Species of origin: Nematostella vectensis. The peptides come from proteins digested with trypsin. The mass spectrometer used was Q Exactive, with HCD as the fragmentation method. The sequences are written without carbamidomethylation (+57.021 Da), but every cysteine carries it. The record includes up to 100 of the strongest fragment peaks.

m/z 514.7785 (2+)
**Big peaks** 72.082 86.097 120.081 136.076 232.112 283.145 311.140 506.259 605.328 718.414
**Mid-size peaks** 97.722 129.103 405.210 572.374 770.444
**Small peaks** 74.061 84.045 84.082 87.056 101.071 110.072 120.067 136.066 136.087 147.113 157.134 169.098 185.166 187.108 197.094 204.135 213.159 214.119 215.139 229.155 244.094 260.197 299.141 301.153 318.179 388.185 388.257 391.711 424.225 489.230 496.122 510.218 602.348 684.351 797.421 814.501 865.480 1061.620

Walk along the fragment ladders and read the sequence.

For precursor m/z 514.7785 and charge 2+: neutral mass 1027.542 Da.

y ladder as read from the C-terminus, with water plus a proton (19.018) as the base:
y1 147.113: +128.095 = K
y2 204.135: +57.022 = G
y3 318.179: +114.044 = N
y4 405.210: +87.031 = S
y5 506.259: +101.049 = T
y6 605.328: +99.069 = V
y7 718.414: +113.086 = L/I
y8 865.480: +147.066 = F
The last y ion falls 163.07 short of MH+, which corresponds to Y

b series (read from the N-terminus; start 1.007, a proton):
b2 311.140: +310.133 = a gap that may be F + Y (this step gives no order)
b3 424.225: +113.085 = L/I

The peptide matched here is YFLVTSNGK; its mass is calculated as 1027.534 Da. Caveat: nothing in these steps tells L from I.

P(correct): 0.99
Fragment matches:
72.08 → imm V
74.06 → imm T
84.08 → imm K-NH3
86.10 → imm L/I
87.06 → imm N
120.08 → imm F
129.10 → y1-H2O
136.08 → imm Y
147.11 → y1
185.17 → LV-CO internal
187.11 → y2-NH3
204.14 → y2
213.16 → LV internal
283.15 → a2
301.15 → y3-NH3
311.14 → b2
318.18 → y3
388.19 → y4-NH3
405.21 → y4
424.23 → b3
489.23 → y5-NH3
506.26 → y5
605.33 → y6
718.41 → y7
865.48 → y8